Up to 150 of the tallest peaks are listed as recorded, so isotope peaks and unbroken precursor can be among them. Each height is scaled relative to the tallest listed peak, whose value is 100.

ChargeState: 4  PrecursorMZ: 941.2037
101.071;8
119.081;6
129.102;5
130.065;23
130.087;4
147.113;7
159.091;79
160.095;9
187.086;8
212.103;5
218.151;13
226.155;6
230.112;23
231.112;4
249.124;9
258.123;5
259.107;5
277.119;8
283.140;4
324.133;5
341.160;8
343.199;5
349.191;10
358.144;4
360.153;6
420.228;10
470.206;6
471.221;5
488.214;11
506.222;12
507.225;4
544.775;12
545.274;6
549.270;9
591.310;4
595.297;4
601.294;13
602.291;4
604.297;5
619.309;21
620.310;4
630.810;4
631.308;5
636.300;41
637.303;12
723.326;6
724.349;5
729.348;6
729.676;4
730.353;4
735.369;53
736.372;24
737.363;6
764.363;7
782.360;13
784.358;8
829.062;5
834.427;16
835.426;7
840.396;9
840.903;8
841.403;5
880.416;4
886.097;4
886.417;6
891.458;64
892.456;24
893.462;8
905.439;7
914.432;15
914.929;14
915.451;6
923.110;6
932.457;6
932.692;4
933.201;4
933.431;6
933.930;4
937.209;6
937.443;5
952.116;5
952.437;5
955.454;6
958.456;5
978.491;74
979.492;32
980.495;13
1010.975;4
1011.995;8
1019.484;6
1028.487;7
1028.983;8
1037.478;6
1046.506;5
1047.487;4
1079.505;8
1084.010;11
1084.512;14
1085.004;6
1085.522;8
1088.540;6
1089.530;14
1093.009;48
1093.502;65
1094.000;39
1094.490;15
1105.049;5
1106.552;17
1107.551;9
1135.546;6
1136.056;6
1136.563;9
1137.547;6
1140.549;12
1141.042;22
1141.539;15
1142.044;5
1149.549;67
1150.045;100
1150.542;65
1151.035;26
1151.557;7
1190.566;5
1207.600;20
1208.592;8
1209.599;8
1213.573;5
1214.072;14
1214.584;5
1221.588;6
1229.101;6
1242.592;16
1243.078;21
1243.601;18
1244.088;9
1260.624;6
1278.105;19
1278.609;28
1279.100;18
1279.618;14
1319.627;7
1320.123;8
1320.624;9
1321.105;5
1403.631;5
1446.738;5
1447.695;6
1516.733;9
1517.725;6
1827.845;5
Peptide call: EFTQIYPKPGWVEHDPMEIWATQSGVVSEAMAK
How sure: very high
Mass error: -1.3 ppm
Share of listed intensity explained: 77%
Bonds covered: 22 of 32
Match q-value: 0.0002
From protein: Glycerol kinase (glpK, A0A4P9C9B7)
Taxon: Eubacterium maltosivorans
Neutral mass: 3760.786 Da
Residues the ladder does not order: E1-F2, T3-Q4, P7-V12, E13-D15, P16-M17
Peaks accounted for:
147.11: y1
218.15: y2
349.19: y3
420.23: y4
549.27: y5
636.30: y6
735.37: y7
834.43: y8
891.46: y9
978.49: y10
1106.55: y11
1207.60: y12
604.30: y12^2+
277.12: b2
506.22: b4
619.31: b5
782.36: b6
1446.74: b12
1827.85: b15
914.43: b15^2+
1028.49: b17^2+
1093.01: b18^2+
1149.55: b19^2+
1242.59: b20^2+
1278.11: b21^2+
886.10: b22^3+
129.10: y1-H2O
130.09: y1-NH3
1088.54: y11-H2O
1089.53: y11-NH3
544.78: y11-H2O^2+
1190.57: y12-NH3
595.30: y12-H2O^2+
1260.62: y13-H2O
630.81: y13-H2O^2+
631.31: y13-NH3^2+
1447.70: y14-NH3
724.35: y14-NH3^2+
1321.11: y24-NH3^2+
259.11: b2-H2O
360.15: b3-H2O
488.21: b4-H2O
601.29: b5-H2O
764.36: b6-H2O
905.44: b15-H2O^2+
1019.48: b17-H2O^2+
1084.01: b18-H2O^2+
1140.55: b19-H2O^2+
1141.04: b19-NH3^2+
1319.63: b22-H2O^2+
249.12: a2
591.31: a5
212.10: TQ-H2O internal
226.16: PK internal
230.11: TQ internal
258.12: WA internal
341.16: PGW internal
343.20: TQI internal
358.14: PME internal
101.07: immonium Q
159.09: immonium W
160.10: immonium W isotope
507.23: b4 isotope
545.27: y11-H2O^2+ isotope
620.31: b5 isotope
637.30: y6 isotope
736.37: y7 isotope
835.43: y8 isotope
892.46: y9 isotope
893.46: y9 2nd isotope
914.93: b15^2+ isotope
979.49: y10 isotope
980.50: y10 2nd isotope
1028.98: b17^2+ isotope
1084.51: b18-H2O^2+ isotope
1093.50: b18^2+ isotope
1094.00: b18^2+ 2nd isotope
1107.55: y11 isotope
1141.54: b19-NH3^2+ isotope
1142.04: b19-NH3^2+ 2nd isotope
1150.05: b19^2+ isotope
1150.54: b19^2+ 2nd isotope
1151.04: b19^2+ 3rd isotope
1278.61: b21^2+ isotope
1279.10: b21^2+ 2nd isotope
1320.12: b22-H2O^2+ isotope
1320.62: b22-H2O^2+ 2nd isotope

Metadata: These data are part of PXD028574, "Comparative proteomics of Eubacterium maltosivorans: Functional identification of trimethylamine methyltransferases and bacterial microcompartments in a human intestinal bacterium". The biological source of the sample is Eubacterium maltosivorans. The sample: material: cells; medium: basal medium with 2.5 g/L peptone and 2.5 g/L yeast extract; time: late exponential phase. Digestion of the proteins employed trypsin. Instrument: Orbitrap Exploris 480, HCD.